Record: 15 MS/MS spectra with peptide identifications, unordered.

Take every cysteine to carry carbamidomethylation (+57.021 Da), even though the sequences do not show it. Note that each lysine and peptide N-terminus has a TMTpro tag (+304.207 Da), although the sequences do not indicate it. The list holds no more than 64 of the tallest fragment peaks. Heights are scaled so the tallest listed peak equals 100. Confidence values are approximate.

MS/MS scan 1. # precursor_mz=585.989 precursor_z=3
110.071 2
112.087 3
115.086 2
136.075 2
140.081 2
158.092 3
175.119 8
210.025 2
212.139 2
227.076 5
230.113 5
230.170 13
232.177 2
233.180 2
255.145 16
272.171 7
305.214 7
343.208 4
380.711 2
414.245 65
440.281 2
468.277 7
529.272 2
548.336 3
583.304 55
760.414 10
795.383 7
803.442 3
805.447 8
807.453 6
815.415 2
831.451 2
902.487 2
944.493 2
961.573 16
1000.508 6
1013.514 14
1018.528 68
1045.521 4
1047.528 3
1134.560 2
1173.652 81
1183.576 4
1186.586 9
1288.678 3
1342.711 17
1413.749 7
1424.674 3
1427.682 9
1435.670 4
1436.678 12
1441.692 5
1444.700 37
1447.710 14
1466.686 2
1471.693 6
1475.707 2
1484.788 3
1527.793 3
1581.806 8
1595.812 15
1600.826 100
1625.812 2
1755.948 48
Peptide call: YDPDKDAAPR
Probability correct: 99%
Other contenders: none close
Intensity explained: 49%
Explained peaks:
112.087	imm R-NH3
136.075	imm Y
158.092	y(1)-NH3
175.119	y(1)
255.145	y(2)-NH3
272.171	y(2)
305.214	tag ion
343.208	y(3)
414.245	y(4)
440.281	a(1)
468.277	b(1)
529.272	y(5)
583.304	b(2)
760.414	internal DPDK
795.383	b(4)
831.451	internal PDKDA
902.487	internal PDKDAA
961.573	y(6)
1173.652	y(8)
1288.678	y(9)
1342.711	b(6)
1413.749	b(7)
1484.788	b(8)
1755.948	parent

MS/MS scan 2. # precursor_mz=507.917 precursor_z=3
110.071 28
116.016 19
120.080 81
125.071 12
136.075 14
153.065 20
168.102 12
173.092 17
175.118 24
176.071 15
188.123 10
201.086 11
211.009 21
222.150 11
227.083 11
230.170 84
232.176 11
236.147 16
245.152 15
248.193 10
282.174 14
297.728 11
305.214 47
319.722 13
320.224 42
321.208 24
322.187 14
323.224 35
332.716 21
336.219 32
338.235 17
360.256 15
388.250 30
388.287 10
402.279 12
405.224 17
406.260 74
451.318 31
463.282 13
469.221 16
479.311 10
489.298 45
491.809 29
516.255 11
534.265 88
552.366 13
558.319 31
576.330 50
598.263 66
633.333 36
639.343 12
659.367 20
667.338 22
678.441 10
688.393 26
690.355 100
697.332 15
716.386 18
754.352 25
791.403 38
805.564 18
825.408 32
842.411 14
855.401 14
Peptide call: TTCTGVEM[Oxidation]FR
Probability correct: 99%
Other contenders: none close
Intensity explained: 46%
Explained peaks:
120.080	imm F
175.118	y(1)
305.214	tag ion
322.187	y(2)
405.224	y(3)-CH4SO
406.260	b(1)
469.221	y(3)
479.311	a(2)
489.298	b(2)-H2O
534.265	y(4)-CH4SO
598.263	y(4)
633.333	y(5)-CH4SO
639.343	a(3)
667.338	b(3)
690.355	y(6)-CH4SO
697.332	y(5)
754.352	y(6)
791.403	y(7)-CH4SO
825.408	b(5)
855.401	y(7)

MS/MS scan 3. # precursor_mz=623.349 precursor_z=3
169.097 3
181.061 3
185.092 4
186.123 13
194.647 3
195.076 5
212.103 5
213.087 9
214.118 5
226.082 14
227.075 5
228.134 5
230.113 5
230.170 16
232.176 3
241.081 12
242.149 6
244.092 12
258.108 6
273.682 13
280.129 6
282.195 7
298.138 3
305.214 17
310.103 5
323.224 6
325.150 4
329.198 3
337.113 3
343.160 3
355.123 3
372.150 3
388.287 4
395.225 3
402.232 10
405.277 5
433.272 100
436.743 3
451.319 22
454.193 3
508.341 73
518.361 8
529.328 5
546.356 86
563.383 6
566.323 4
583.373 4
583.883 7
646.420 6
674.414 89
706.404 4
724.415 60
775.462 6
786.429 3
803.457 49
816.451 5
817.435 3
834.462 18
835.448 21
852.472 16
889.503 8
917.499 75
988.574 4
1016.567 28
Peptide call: QLQENVQTDGK
Probability correct: 99%
Other contenders: none close
Intensity explained: 83%
Explained peaks:
186.123	internal NV-CO
212.103	internal QT-H2O
214.118	internal NV
226.082	internal EN-H2O
228.134	internal VQ
230.113	internal QT
242.149	internal LQ
244.092	internal EN
258.108	internal QE
305.214	tag ion
325.150	internal ENV-H2O
343.160	internal ENV
372.150	internal QEN
405.277	a(1)
433.272	b(1)
451.319	y(1)
508.341	y(2)
518.361	a(2)
529.328	b(2)-NH3
546.356	b(2)
646.420	a(3)
674.414	b(3)
706.404	y(4)-H2O
724.415	y(4)
775.462	a(4)
786.429	b(4)-NH3
803.457	b(4)
834.462	y(5)-H2O
835.448	y(5)-NH3
852.472	y(5)
889.503	a(5)
917.499	b(5)
988.574	a(6)
1016.567	b(6)

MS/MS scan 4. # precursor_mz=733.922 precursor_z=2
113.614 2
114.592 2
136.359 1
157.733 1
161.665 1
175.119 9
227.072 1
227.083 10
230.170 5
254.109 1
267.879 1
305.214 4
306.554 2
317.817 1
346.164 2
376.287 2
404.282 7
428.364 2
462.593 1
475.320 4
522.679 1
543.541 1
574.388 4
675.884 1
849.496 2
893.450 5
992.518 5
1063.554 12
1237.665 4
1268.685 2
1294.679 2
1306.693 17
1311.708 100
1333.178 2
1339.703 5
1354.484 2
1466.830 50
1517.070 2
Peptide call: VAVSSTMGVGVR
Probability correct: 90%
Other contenders: none close
Intensity explained: 37%
Explained peaks:
175.119	y(1)
305.214	tag ion
376.287	a(1)
404.282	b(1)
475.320	b(2)
574.388	b(3)
849.496	b(6)
893.450	y(9)
992.518	y(10)
1063.554	y(11)
1466.830	parent

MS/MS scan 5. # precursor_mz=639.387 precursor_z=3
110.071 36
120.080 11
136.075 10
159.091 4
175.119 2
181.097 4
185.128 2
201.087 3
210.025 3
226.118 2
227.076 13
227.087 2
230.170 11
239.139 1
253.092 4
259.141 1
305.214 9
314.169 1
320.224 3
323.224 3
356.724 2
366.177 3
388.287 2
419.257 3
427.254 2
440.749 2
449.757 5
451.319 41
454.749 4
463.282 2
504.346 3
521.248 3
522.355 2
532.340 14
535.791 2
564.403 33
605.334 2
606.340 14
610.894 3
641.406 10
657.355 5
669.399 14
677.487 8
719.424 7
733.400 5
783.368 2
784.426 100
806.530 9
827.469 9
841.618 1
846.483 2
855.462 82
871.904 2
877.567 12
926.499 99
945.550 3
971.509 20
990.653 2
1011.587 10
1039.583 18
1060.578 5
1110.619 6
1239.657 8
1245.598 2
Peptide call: NLHDAAIAEILK
Probability correct: 99%
Other contenders: none close
Intensity explained: 77%
Explained peaks:
110.071	imm H
185.128	internal AI
201.087	internal AE
253.092	internal HD
305.214	tag ion
314.169	internal IAE
366.177	internal LHD
419.257	b(1)
427.254	internal IAEI
451.319	y(1)
454.749	b(6)-H2O++
504.346	a(2)
532.340	b(2)
564.403	y(2)
641.406	a(3)
669.399	b(3)
677.487	y(3)
784.426	b(4)
806.530	y(4)
827.469	a(5)
855.462	b(5)
877.567	y(5)
926.499	b(6)
990.653	y(6)
1011.587	a(7)
1039.583	b(7)
1110.619	b(8)
1239.657	b(9)

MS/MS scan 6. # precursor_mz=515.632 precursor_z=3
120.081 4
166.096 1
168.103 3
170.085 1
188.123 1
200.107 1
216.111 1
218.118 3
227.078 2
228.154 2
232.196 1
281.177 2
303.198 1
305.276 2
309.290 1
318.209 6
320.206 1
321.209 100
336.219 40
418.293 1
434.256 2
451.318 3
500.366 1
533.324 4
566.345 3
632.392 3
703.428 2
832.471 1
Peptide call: EVVAEFDK
Probability correct: 90%
Other contenders: none close
Intensity explained: 12%
Explained peaks:
120.081	imm F
434.256	b(1)
451.318	y(1)
533.324	b(2)
566.345	y(2)
632.392	b(3)
703.428	b(4)
832.471	b(5)

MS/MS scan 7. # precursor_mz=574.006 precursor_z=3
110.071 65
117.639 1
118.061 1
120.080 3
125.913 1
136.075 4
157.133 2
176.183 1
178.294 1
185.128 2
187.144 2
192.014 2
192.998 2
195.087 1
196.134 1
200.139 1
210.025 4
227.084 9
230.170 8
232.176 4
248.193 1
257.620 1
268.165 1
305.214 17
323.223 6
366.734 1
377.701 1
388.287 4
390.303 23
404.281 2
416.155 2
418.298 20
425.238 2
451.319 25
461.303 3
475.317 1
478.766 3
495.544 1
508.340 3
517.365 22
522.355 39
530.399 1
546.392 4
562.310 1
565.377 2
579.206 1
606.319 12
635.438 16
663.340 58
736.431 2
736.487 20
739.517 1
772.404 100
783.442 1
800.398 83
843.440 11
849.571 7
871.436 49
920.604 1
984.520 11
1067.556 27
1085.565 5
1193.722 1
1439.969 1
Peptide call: WDGHALTIAK
Probability correct: 99%
Other contenders: none close
Intensity explained: 77%
Explained peaks:
110.071	imm H
157.133	internal AL-CO
185.128	internal AL
195.087	internal GH
305.214	tag ion
451.319	y(1)
522.355	y(2)
606.319	b(2)
635.438	y(3)
663.340	b(3)
736.487	y(4)
772.404	a(4)
800.398	b(4)
843.440	a(5)
849.571	y(5)
871.436	b(5)
920.604	y(6)
984.520	b(6)
1067.556	b(7)-H2O
1085.565	b(7)

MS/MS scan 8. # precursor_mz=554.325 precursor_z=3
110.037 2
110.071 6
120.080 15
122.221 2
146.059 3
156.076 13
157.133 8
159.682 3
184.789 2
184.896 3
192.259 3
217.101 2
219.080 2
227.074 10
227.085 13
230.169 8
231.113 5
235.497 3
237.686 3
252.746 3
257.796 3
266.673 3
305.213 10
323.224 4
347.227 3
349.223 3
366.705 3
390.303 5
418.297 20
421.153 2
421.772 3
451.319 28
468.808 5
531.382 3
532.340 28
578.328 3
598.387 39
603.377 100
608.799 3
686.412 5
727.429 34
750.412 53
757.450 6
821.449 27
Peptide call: LNAM[Oxidation]AIEFK
Probability correct: 99%
Other contenders: none close
Intensity explained: 74%
Explained peaks:
120.080	imm F
219.080	internal AM[Oxidation]
305.213	tag ion
390.303	a(1)
418.297	b(1)
451.319	y(1)
532.340	b(2)
598.387	y(2)
603.377	b(3)
686.412	b(4)-CH4SO
727.429	y(3)
750.412	b(4)
757.450	b(5)-CH4SO
821.449	b(5)

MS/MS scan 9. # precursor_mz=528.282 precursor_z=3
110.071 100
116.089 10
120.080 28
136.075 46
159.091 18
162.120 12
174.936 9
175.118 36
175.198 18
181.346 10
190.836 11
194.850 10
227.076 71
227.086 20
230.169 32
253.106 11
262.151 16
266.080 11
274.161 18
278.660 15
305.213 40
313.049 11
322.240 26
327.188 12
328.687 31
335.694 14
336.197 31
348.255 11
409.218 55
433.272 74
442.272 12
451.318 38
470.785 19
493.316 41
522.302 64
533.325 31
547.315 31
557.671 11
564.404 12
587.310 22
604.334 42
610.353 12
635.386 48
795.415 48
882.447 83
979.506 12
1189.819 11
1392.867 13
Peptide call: QNGPSCLIFSR
Probability correct: 99%
Other contenders: none close
Intensity explained: 44%
Explained peaks:
120.080	imm F
175.118	y(1)
262.151	y(2)
305.213	tag ion
409.218	y(3)
433.272	b(1)
522.302	y(4)
547.315	b(2)
587.310	b(3)-NH3
604.334	b(3)
635.386	y(5)
795.415	y(6)
882.447	y(7)
979.506	y(8)

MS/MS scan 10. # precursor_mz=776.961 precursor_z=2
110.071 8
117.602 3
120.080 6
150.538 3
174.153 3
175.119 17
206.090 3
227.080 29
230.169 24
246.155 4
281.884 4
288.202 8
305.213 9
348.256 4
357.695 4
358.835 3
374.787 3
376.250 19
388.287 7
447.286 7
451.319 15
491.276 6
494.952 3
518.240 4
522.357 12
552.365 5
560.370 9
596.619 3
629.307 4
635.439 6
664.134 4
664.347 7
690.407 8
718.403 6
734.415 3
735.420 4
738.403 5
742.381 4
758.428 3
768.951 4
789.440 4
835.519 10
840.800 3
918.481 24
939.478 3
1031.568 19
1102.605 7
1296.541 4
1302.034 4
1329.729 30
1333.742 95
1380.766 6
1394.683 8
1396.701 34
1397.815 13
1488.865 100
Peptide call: ADNIAEIAK
Probability correct: 99%
Other contenders: none close
Intensity explained: 23%
Explained peaks:
305.213	tag ion
348.256	a(1)
376.250	b(1)
451.319	y(1)
491.276	b(2)
522.357	y(2)
635.439	y(3)
690.407	a(4)
718.403	b(4)
789.440	b(5)
835.519	y(5)
918.481	b(6)
1031.568	b(7)
1102.605	b(8)

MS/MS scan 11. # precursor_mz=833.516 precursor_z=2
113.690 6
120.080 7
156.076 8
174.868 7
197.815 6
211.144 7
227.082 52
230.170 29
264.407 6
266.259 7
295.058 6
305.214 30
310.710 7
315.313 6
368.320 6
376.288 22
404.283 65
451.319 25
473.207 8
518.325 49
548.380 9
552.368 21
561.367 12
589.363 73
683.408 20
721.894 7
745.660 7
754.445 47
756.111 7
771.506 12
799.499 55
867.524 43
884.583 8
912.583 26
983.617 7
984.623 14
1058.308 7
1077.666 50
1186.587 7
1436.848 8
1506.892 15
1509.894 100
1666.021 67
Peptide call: VNAPIIAMTK
Probability correct: 99%
Other contenders: none close
Intensity explained: 65%
Explained peaks:
211.144	internal PI
305.214	tag ion
376.288	a(1)
404.283	b(1)
451.319	y(1)
518.325	b(2)
552.368	y(2)
561.367	a(3)
589.363	b(3)
683.408	y(3)
754.445	y(4)
771.506	a(5)
799.499	b(5)
867.524	y(5)
884.583	a(6)
912.583	b(6)
983.617	b(7)
1077.666	y(7)
1666.021	parent

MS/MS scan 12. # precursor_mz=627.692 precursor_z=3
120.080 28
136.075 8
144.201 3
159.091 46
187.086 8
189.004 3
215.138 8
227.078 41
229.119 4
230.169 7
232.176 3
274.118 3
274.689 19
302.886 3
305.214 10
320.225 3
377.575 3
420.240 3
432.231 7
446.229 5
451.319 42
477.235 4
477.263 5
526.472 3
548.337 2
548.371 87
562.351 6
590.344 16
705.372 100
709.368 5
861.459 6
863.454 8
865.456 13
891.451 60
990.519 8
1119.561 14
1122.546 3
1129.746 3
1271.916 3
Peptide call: DGIDWVELTPK
Probability correct: 99%
Other contenders: none close
Intensity explained: 72%
Explained peaks:
159.091	imm W
215.138	internal LT
229.119	internal ID
274.689	y(2)++
305.214	tag ion
420.240	b(1)
451.319	y(1)
477.263	b(2)
548.371	y(2)
562.351	a(3)
590.344	b(3)
705.372	b(4)
863.454	a(5)
891.451	b(5)
990.519	b(6)
1119.561	b(7)

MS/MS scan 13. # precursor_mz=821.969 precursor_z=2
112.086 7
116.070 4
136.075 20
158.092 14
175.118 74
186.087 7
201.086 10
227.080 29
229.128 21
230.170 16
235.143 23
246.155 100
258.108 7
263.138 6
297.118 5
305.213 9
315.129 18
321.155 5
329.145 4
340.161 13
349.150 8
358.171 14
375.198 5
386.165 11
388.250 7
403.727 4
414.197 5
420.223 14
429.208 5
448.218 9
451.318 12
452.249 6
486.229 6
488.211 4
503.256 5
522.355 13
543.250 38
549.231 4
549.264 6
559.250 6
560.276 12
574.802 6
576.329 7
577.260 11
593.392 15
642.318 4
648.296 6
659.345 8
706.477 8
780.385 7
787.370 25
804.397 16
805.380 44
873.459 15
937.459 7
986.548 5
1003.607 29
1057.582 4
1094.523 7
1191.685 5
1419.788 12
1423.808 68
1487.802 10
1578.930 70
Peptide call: M[Oxidation]STPAEIAAK
Probability correct: 90%
Other contenders: none close
Intensity explained: 14%
Explained peaks:
305.213	tag ion
451.318	y(1)
452.249	b(1)
522.355	y(2)
576.329	b(3)-CH4SO
593.392	y(3)
706.477	y(4)
873.459	b(6)-CH4SO
937.459	b(6)
986.548	b(7)-CH4SO
1003.607	y(7)
1057.582	b(8)-CH4SO
1191.685	y(9)

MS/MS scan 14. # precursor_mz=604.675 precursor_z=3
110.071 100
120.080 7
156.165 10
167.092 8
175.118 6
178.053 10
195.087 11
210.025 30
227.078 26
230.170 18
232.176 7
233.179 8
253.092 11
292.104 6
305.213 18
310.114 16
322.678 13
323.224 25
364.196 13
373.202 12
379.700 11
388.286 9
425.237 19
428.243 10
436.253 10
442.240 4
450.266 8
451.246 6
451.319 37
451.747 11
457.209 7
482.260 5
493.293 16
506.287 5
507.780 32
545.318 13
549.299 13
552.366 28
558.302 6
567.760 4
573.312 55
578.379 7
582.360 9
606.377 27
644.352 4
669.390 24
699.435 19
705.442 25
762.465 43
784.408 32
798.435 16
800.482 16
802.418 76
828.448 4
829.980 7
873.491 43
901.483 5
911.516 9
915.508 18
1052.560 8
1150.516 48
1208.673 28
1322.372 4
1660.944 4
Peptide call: MHATGVIESMK
Probability correct: 99%
Other contenders: none close
Intensity explained: 44%
Explained peaks:
110.071	imm H
305.213	tag ion
322.678	b(3)++
364.196	b(4)-H2O++
373.202	b(4)++
436.253	b(1)
442.240	b(6)-H2O++
451.246	b(6)++
451.319	y(1)
545.318	a(2)
573.312	b(2)
582.360	y(2)
644.352	b(3)
669.390	y(3)
784.408	b(5)-H2O
798.435	y(4)
802.418	b(5)
873.491	a(6)
901.483	b(6)
911.516	y(5)

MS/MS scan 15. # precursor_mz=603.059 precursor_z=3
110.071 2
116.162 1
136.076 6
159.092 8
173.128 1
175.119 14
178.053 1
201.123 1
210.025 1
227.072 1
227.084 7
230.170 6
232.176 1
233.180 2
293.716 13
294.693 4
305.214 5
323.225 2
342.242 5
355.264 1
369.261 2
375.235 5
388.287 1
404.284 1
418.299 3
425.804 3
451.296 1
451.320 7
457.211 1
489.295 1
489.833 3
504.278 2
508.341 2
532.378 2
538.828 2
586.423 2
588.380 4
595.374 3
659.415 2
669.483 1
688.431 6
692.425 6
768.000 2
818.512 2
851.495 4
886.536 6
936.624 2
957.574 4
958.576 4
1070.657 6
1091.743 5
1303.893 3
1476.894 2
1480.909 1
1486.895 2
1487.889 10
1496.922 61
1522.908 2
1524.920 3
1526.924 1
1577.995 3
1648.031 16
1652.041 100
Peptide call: KLAGILVETVR
Probability correct: 90%
Other contenders: none close
Intensity explained: 16%
Explained peaks:
175.119	y(1)
305.214	tag ion
369.261	b(1)++
375.235	y(3)
425.804	b(2)++
489.833	b(4)++
504.278	y(4)
886.536	y(8)
957.574	y(9)
958.576	y(9) isotope
1070.657	y(10)
1091.743	b(5)
1303.893	b(7)

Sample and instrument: Peptides were produced with trypsin as the protease. The spectra were recorded on Orbitrap Exploris 480. Where isotope peaks gave a fragment's charge, it was converted to its singly charged m/z.